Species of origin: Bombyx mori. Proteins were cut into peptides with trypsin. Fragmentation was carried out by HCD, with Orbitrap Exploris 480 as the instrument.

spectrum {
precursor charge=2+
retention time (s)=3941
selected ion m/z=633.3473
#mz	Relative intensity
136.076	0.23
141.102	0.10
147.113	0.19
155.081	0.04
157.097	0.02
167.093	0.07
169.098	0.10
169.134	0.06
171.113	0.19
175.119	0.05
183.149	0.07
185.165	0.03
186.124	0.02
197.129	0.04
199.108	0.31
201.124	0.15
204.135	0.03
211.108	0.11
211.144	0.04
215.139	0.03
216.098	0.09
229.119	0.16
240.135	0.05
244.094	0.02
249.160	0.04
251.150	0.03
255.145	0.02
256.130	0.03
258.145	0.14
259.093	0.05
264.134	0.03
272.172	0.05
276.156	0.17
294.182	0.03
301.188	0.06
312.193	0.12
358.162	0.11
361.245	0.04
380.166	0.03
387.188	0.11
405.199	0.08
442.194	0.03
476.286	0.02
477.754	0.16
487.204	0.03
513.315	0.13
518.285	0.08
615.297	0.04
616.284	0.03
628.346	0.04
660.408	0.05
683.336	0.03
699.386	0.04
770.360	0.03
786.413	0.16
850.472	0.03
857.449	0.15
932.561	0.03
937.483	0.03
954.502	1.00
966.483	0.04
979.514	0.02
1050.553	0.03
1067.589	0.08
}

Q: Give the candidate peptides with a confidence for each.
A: TPIPASADQLPR
Match probability: 0.99
Next best: none found

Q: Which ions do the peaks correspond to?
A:
- y1 +R, 175.119
- y2 +P, 272.172
- y4 +QL, 513.315
- y5 +D, 628.346
- y6 +A, 699.386
- y7 +S, 786.413
- y8 +A, 857.449
- y9 +P, 954.502
- y9^2+, 477.754
- y10 +I, 1067.589
- b2 +TP, 199.108
- b3 +I, 312.193
- y2-NH3, 255.145
- y9-NH3, 937.483
- y10-NH3, 1050.553
- b3-H2O, 294.182
- a2, 171.113
- int. PA-CO, 141.102
- int. PA, 169.098
- int. PI-CO, 183.149
- int. PI, 211.144
- int. DQ-CO, 216.098
- int. DQ, 244.094
- int. PAS, 256.130
- int. PASAD, 442.194

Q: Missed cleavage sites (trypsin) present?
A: Count: 0.